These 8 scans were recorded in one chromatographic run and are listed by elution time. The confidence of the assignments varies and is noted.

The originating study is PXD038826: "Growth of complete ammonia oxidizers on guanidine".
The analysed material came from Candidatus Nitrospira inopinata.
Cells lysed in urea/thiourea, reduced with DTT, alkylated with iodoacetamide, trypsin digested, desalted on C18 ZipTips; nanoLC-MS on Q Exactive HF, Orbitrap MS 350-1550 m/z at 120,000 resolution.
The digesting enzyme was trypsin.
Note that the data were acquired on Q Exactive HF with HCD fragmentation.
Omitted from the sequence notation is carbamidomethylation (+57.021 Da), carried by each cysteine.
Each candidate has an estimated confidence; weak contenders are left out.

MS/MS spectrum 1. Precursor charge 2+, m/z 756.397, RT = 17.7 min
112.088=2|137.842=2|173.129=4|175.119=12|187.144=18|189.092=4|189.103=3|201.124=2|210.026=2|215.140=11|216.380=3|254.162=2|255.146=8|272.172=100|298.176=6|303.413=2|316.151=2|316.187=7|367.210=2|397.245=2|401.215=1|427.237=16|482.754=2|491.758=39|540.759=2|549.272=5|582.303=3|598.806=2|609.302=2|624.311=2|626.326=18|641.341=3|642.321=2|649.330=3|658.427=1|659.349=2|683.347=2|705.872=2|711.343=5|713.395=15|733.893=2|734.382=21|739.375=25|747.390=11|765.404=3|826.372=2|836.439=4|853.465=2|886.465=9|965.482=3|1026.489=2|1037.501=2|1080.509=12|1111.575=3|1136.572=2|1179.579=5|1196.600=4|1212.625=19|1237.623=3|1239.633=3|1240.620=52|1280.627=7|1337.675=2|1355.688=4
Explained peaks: y1 +R (175.119); y2 +P (272.172); y3 +E (401.215); y5 +PQ (626.326); y7 +AR (853.465); y7^2 (427.237); y8^2 +E (491.758); y9^2 +N(+0.98) (549.272); y10 +V (1196.600); y10^2 (598.806); y11^2 +T (649.330); y12^2 +L (705.872); b2 +TL (215.140); b3 +T (316.187); b8 (886.465); b10 +PQ (1111.575); b11 +E (1240.620); b12 +P (1337.675); y2-H2O (254.162); y2-NH3 (255.146); y5-NH3 (609.302); y6-NH3 (765.404); y7-NH3 (836.439); y8-NH3 (965.482); y8-H2O^2 (482.754); y9-NH3 (1080.509); y9-NH3^2 (540.759); y10-NH3 (1179.579); y11-NH3 (1280.627); b3-H2O (298.176); b4-H2O (397.245); a2 (187.144); a11 (1212.625); parent-H2O^2 (747.390); internal-TV-CO (173.129); internal-TV (201.124); internal-TVN(+0.98) (316.151); Imm-R-NH3 (112.088)
Top hit: TLTVN(+0.98)EARPQEPR, probability 99%
Formula: C63H106N20O23; Backbone bonds with an ion: 10 of 12; Residues whose order the peaks leave open: A7-R8, P9-Q10

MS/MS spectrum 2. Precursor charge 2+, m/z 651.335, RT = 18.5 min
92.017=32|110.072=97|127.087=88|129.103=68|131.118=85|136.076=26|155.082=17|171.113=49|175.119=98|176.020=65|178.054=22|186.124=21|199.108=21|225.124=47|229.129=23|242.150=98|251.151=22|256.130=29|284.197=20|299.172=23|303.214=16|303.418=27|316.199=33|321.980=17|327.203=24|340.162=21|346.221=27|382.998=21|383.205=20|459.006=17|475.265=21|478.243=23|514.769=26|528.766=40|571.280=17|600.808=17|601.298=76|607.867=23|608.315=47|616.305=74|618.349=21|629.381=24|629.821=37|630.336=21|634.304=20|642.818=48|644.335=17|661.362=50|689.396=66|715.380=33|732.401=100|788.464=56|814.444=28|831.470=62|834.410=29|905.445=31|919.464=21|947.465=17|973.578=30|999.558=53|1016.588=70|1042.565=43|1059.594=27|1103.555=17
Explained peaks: y3 +HIN (383.205); y8 (947.465); y10 +GV (1103.555); y11^2 +P (600.808); b2 +TP (199.108); b3 +G (256.130); b9 (919.464); b10^2 +H (528.766); y9-H2O^2 (514.769); a2 (171.113); parent-NH3^2 (642.818); Imm-H (110.072)
Top hit: TPGVGEHQLHIN, probability 70%

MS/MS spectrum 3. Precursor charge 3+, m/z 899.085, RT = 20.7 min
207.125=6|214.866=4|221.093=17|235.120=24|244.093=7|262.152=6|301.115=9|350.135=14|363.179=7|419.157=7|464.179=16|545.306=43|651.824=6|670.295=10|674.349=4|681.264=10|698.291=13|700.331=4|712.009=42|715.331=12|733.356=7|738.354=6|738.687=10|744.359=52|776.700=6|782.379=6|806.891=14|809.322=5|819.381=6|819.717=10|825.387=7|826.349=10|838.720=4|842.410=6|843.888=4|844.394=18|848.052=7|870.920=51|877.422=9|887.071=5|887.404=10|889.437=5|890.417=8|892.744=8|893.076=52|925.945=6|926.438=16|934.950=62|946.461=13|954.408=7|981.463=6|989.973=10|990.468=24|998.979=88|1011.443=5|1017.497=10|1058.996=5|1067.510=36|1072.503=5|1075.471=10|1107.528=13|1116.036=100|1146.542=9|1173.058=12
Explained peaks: y2 +SR (262.152); y5 +PSV (545.306); y6 +E (674.349); y8 +SQ (889.437); y9 +G (946.461); y10 +A (1017.497); y11 +E (1146.542); y12^2 +R (651.824); y13^2 +Y (733.356); y14^2 +F (806.891); y15^2 +A (842.410); y16^2 +G (870.920); y17^2 +Q (934.950); y18^2 +Q (998.979); y19^2 +H (1067.510); y20^2 +P (1116.036); y21^2 +N (1173.058); y21^3 (782.379); y22^3 +E (825.387); y23^3 +G (844.394); b2 +YG (221.093); b3 +E (350.135); b4 +N (464.179); b6 +PH (698.291); b7 +Q (826.349); b8 +Q (954.408); b19^2 (1075.471); y17-H2O^2 (925.945); y17-NH3^2 (926.438); y18-H2O^2 (989.973); y18-NH3^2 (990.468); y19-NH3^2 (1058.996); y20-NH3^2 (1107.528); b6-NH3 (681.264); b7-NH3 (809.322); a6 (670.295); parent-H2O^3 (892.744); parent-NH3^3 (893.076); internal-PH-CO (207.125); internal-PH (235.120); internal-EN (244.093); internal-GEN (301.115); internal-PHQ (363.179)
Top hit: YGENPHQQGAFYREAGSQEPSVSR selected as M+1, probability 99%
Formula: C115H168N36O40; Backbone bonds with an ion: 19 of 23; Residues whose order the peaks leave open: S17-Q18, P20-V22, S23-R24

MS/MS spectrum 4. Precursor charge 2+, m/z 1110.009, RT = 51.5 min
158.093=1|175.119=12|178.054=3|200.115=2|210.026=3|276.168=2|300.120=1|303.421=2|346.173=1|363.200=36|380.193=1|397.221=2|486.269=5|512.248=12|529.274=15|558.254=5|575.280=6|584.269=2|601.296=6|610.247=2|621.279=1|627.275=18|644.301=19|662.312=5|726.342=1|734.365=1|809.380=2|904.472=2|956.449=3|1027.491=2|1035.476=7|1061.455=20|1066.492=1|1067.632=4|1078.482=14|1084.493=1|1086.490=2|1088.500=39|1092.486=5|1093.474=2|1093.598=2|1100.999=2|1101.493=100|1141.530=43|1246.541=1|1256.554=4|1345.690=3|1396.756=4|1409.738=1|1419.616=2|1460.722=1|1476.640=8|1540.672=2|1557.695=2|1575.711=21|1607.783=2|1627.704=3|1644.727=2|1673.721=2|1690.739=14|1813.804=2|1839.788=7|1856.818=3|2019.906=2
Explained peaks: y1 +R (175.119); y2 +T (276.168); y3 +S (363.200); y5 +PD (575.280); y6 +S (662.312); y7 +F (809.380); y8 +F (956.449); y9 +A (1027.491); y11 +GG (1141.530); y12 +D (1256.554); y13 +Y (1419.616); y14 +G (1476.640); y15 +V (1575.711); y16 +D (1690.739); y19 +LTD (2019.906); b1 +(+43.01)-R (200.115); b4 +LTD (529.274); b5 +D (644.301); b9 (1078.482); b14 (1557.695); b15 +S (1644.727); b17 +PD (1856.818); y1-NH3 (158.093); y3-NH3 (346.173); y5-NH3 (558.254); y10-H2O (1066.492); y16-NH3 (1673.721); b3-NH3 (397.221); b4-NH3 (512.248); b5-NH3 (627.275); b6-NH3 (726.342); b9-NH3 (1061.455); b12-NH3 (1246.541); b14-NH3 (1540.672); b15-NH3 (1627.704); b17-NH3 (1839.788); parent-H2O^2 (1100.999); parent-NH3^2 (1101.493); internal-SPD (300.120)
Top hit: (+43.01)-RLTDDVGYDGGAFFSPDSTR, probability 90%
Formula: C95H139N27O35; Backbone bonds with an ion: 15 of 19; Residues whose order the peaks leave open: L2-D4, P16-D17

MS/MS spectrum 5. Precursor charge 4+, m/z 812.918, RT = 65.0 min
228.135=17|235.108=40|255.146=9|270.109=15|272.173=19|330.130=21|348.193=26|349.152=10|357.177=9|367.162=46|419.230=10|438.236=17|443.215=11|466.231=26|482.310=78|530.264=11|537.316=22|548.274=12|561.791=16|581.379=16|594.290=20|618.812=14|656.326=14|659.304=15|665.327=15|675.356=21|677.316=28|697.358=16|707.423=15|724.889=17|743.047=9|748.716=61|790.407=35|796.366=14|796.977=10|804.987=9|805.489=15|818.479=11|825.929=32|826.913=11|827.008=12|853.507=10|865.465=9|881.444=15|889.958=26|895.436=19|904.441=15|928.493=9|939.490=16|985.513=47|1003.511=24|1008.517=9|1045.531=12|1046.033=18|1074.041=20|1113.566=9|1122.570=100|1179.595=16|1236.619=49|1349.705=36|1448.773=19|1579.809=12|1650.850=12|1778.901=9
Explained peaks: y2 +PR (272.173); y4 +PL (482.310); y5 +V (581.379); y8 +DTM (928.493); y9 +G (985.513); y10 +H (1122.570); y10^2 (561.791); y11 +G (1179.595); y12 +G (1236.619); y12^2 (618.812); y13 +L (1349.705); y13^2 (675.356); y14 +V (1448.773); y14^2 (724.889); y15 +M (1579.809); y16 +A (1650.850); y16^2 (825.929); y17 +Q (1778.901); y17^2 (889.958); y18^2 +V (939.490); y20^2 +PD (1045.531); y20^3 (697.358); y21^2 +G (1074.041); y22^3 +P (748.716); b2 +SF (235.108); b3 +I (348.193); b4 +A (419.230); b5 +E (548.274); b6 +E (677.316); b7 +L (790.407); b8 +N (904.441); b9 +V (1003.511); y2-NH3 (255.146); y17-NH3^2 (881.444); y22-H2O^2 (1113.566); b5-H2O (530.264); b6-H2O (659.304); internal-LN (228.135); internal-GPD (270.109); internal-AEE (330.130); internal-ELN (357.177); internal-PGPD (367.162); internal-IAEE (443.215); internal-PGPDV (466.231); internal-PGPDVQ (594.290); y20^2+i (1046.033)
Top hit: SFIAEELNVPGPDVQAMVLGGHGDTMVPLPR selected as M+2, probability 99%
Formula: C143H228N38O44S2; Backbone bonds with an ion: 24 of 30; Residues whose order the peaks leave open: S1-F2, P12-D13, D24-M26, P28-L29, P30-R31

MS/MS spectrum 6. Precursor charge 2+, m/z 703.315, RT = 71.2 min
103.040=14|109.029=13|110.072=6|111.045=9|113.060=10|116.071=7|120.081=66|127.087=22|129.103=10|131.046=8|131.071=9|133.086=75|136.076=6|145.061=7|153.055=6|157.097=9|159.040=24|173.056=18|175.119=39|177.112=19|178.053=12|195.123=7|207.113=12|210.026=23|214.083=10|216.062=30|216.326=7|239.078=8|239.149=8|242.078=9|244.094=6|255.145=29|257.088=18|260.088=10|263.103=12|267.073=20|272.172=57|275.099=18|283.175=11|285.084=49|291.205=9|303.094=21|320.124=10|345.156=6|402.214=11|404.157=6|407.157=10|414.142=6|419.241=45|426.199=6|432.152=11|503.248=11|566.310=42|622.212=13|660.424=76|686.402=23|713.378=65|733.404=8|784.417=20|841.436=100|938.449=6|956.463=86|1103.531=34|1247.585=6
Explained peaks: y1 +R (175.119); y2 +P (272.172); y3 +F (419.241); y4 +F (566.310); y5 +F (713.378); y6 +A (784.417); y7 +G (841.436); y8 +D (956.463); y9 +F (1103.531); y11 +GS (1247.585); b1 +(+43.01)-D (159.040); b2 +G (216.062); b3 +S (303.094); b6 +FDG (622.212); y2-NH3 (255.145); y3-NH3 (402.214); y8-H2O (938.449); b3-H2O (285.084); b4-H2O (432.152); a1 (131.046); a3 (275.099); internal-GS (145.061); internal-DG (173.056); internal-DGA (244.094); internal-FD (263.103); internal-FDG (320.124); internal-GSFD (407.157); Imm-F (120.081)
Top hit: (+43.01)-DGSFDGAFFFPR, probability 90%
Formula: C66H84N16O19; Backbone bonds with an ion: 11 of 11; Residues whose order the peaks leave open: none

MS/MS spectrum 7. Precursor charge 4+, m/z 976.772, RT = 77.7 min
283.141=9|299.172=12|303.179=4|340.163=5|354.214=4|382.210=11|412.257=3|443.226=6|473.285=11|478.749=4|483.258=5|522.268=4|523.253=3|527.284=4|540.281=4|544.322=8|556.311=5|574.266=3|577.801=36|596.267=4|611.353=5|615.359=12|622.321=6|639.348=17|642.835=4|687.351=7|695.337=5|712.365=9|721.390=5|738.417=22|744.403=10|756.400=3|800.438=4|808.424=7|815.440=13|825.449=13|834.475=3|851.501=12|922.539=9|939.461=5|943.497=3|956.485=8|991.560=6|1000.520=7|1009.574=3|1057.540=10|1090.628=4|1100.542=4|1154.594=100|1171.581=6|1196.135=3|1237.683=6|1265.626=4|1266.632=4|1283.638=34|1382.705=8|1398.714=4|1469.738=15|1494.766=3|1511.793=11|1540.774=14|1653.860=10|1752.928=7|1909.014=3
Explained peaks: y2 +QR (303.179); y4 +GL (473.285); y5 +A (544.322); y6 +A (615.359); y7 +E (744.403); y8 +A (815.440); y9 +Q (943.497); y10 +G (1000.520); y11 +G (1057.540); y12 +P (1154.594); y12^2 (577.801); y13 +E (1283.638); y14 +V (1382.705); y15 +S (1469.738); y16 +A (1540.774); y17 +I (1653.860); y18 +V (1752.928); y20 +GV (1909.014); y25^2 (1196.135); b3 +VQA (299.172); b4 +L (412.257); b5 +D (527.284); b7 +NA (712.365); b8 +L (825.449); b9 +M (956.485); b11 +SQ (1171.581); b13 +LN (1398.714); b14 +I (1511.793); y13-H2O (1265.626); b7-NH3 (695.337); b8-NH3 (808.424); b9-NH3 (939.461); b14-NH3 (1494.766); internal-PAN (283.141); internal-PGGQ (340.163); internal-PANV (382.210); internal-SQLN (443.226); internal-PANVT (483.258); internal-PANVTG (540.281); y13-H2O+i (1266.632)
Top hit: VQALDNALMSQLNIPANVTGVVIASVEPGGQAEAAGLQR selected as M+2, probability 99%
Formula: C167H281N49O56S; Backbone bonds with an ion: 26 of 38; Residues whose order the peaks leave open: V1-A3, N6-A7, S10-Q11, L12-N13, P15-T19, G20-V21, G36-L37, Q38-R39

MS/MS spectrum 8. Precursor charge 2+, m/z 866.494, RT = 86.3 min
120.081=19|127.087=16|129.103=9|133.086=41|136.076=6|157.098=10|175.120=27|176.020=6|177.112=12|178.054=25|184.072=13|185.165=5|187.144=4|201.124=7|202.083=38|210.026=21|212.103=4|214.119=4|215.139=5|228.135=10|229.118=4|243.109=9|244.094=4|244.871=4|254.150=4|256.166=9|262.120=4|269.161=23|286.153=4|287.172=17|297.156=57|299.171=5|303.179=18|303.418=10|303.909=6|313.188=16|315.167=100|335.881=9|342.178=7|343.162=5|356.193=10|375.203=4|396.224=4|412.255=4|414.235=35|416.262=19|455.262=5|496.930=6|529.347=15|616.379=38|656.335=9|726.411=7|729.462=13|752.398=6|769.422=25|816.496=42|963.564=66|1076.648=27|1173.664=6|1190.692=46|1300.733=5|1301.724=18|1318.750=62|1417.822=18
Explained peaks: y1 +R (175.120); y2 +Q (303.179); y3 +I (416.262); y4 +L (529.347); y5 +S (616.379); y6 +L (729.462); y7 +S (816.496); y8 +F (963.564); y9 +L (1076.648); y10 +N (1190.692); y11 +Q (1318.750); y12 +V (1417.822); b2 +(+43.01)-GT (202.083); b3 +L (315.167); b4 +V (414.235); b6 +QN (656.335); b7 +L (769.422); y2-NH3 (286.153); y10-NH3 (1173.664); y11-H2O (1300.733); y11-NH3 (1301.724); b2-H2O (184.072); b3-H2O (297.156); b4-H2O (396.224); b7-NH3 (752.398); a3 (287.172); internal-TL-CO (187.144); internal-SL (201.124); internal-TL (215.139); internal-VQ (228.135); internal-QN (243.109); internal-VQN (342.178); internal-QNL (356.193); internal-NLF (375.203); internal-LVQN (455.262); Imm-F (120.081)
Top hit: (+43.01)-GTLVQNLFSLSLIQR, probability 85%
Formula: C77H130N22O23; Backbone bonds with an ion: 13 of 14; Residues whose order the peaks leave open: G1-T2